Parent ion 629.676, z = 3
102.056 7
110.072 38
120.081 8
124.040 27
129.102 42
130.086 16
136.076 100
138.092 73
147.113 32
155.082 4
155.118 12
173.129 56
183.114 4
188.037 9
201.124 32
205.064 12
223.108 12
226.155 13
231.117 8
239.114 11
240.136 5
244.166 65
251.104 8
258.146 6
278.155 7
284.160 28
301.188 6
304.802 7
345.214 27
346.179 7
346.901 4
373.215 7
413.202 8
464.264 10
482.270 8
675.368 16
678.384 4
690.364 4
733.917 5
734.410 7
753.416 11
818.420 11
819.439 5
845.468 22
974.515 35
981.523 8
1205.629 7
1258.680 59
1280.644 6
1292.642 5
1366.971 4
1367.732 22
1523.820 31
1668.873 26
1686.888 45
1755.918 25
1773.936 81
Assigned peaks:
  147.113 y1
  244.166 y2
  345.214 y3
  482.270 y4
  678.384 y6
  1367.732 y12
  733.917 y13(2+)
  1523.820 y14
  1686.888 y15
  1773.936 y16
  201.124 b2
  129.102 y1-18
  130.086 y1-17
  226.155 y2-18
  464.264 y4-18
  675.368 y12-18(2+)
  753.416 y14-18(2+)
  1668.873 y15-18
  1755.918 y16-18
  183.114 b2-18
  346.179 b3-18
  173.129 a2
  223.108 int(SY-28)
  239.114 int(HT)
  251.104 int(SY)
  102.056 Imm-E
  110.072 Imm-H
  120.081 Imm-F
  136.076 Imm-Y
Candidate: ISYGVGVERTFPVHTPK, 99%
Matched intensity: 66%
Backbone bonds with an ion: 10 of 16
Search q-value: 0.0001
Taxon: Bacillus subtilis
Observed mass: 1886.006 Da

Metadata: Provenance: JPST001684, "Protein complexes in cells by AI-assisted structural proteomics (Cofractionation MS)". The sample originates from Bacillus subtilis subsp. subtilis str. 168. Sample conditions: strain: 168. Proteolysis: trypsin. The mass spectrometer was Q Exactive.